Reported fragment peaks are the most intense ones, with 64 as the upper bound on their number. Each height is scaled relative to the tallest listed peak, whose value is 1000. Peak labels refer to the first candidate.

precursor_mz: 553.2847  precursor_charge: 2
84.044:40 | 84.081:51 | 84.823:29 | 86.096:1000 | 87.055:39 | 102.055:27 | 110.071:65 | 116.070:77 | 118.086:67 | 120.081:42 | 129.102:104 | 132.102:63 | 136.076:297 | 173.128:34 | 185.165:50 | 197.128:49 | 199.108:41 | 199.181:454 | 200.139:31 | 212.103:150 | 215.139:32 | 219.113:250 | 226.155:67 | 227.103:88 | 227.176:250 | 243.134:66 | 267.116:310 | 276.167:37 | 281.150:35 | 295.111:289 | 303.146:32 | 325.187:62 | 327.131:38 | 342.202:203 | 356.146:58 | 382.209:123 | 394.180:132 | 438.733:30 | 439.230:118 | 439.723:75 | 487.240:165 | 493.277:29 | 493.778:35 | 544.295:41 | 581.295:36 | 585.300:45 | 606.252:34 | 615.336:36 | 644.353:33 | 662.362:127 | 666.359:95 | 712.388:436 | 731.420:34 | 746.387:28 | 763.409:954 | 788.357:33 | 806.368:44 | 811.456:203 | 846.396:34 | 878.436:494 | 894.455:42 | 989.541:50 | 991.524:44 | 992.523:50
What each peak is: y1 (132.10), y4 (487.24), y5 (615.34), y6 (712.39), y7 (811.46), b2 (295.11), b3 (394.18), y2-H2O (243.13), a2 (267.12), int. PEE (356.15), int. PKPEE (581.30), immonium E-H2O (84.04), immonium K-NH3 (84.08), immonium L/I (86.10), immonium E (102.06), immonium Y (136.08)
Rank 1: YMVPKPEEI
Est. probability: 99%
PTMs: none | Error: +2.1 ppm | Matched intensity: 39% | Backbone bonds with an ion: 5 of 8 | Protein: Lipid scramblase CLPTM1L (CLPTM1L, Q96KA5) | Position in protein: 133-141 | Taxon: Homo sapiens | Observed mass: 1104.555 Da

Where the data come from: Species of origin: Homo sapiens. Conditions of this sample: run type: fraction series; strain: SK-N-MC expressing HLA-A*02:01; material: cells; health: Ewing sarcoma; treatment: interferon gamma; dose: 100 IU/mL; time: 24 h; extract: HLA class I peptides (bb7.2 immunoprecipitation); fraction: 8. The peptides went into the measurement without being digested by a protease. Precursors were fragmented using HCD; instrument: Orbitrap Fusion.